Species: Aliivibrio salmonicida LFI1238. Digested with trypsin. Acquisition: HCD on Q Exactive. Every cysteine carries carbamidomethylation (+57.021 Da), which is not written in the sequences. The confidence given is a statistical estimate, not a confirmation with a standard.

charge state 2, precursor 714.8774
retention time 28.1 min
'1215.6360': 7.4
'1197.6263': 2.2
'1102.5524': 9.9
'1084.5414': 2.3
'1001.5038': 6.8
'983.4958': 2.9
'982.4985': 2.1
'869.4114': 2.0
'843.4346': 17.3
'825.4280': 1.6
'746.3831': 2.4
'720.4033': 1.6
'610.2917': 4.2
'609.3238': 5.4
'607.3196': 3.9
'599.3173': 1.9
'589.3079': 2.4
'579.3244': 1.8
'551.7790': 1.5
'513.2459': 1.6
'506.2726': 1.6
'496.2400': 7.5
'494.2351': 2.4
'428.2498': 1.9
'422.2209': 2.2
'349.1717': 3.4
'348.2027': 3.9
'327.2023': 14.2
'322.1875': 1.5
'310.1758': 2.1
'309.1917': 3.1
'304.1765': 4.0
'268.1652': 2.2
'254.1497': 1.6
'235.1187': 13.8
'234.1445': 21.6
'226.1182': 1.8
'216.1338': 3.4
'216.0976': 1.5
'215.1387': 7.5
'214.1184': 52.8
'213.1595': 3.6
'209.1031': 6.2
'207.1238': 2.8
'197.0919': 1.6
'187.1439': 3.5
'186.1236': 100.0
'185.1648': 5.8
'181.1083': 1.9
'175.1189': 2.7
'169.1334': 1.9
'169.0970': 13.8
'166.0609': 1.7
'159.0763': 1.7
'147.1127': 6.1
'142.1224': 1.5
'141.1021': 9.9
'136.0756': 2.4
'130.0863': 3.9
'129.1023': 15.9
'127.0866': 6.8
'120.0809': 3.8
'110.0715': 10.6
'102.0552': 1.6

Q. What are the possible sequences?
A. NVLTGTPHIFDSK
Estimated probability: 99%

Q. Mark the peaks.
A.
186.1236 a2
214.1184 b2
234.1445 y2
843.4346 y7
129.1023 y1-H2O
327.2023 b3
235.1187 internal PH
110.0715 immonium H
1102.5524 y10
215.1387 internal LT
496.2400 y4
1215.6360 y11
1001.5038 y9
147.1127 y1
185.1648 internal VL-CO
609.3238 y5
130.0863 y1-NH3
348.2027 internal PHI
120.0809 immonium F
213.1595 internal VL
187.1439 internal LT-CO
216.1338 y2-H2O
349.1717 y3
309.1917 b3-H2O
983.4958 y9-H2O
207.1238 internal PH-CO
746.3831 y6
589.3079 b11-H2O²⁺
1084.5414 y10-H2O
1197.6263 y11-H2O
422.2209 y7²⁺
310.1758 b3-NH3
599.3173 y11-H2O²⁺
428.2498 b4
159.0763 internal TG
513.2459 internal HIFD
825.4280 y7-H2O
197.0919 b2-NH3
551.7790 y10²⁺

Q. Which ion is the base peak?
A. The peak at m/z 186.1236 is the ion a2, which here means the first 2 residues (NV), charge 1+, minus CO.

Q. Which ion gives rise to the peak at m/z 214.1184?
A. The ion at m/z 214.1184 is b2, corresponding to the first 2 residues (NV), charge 1+.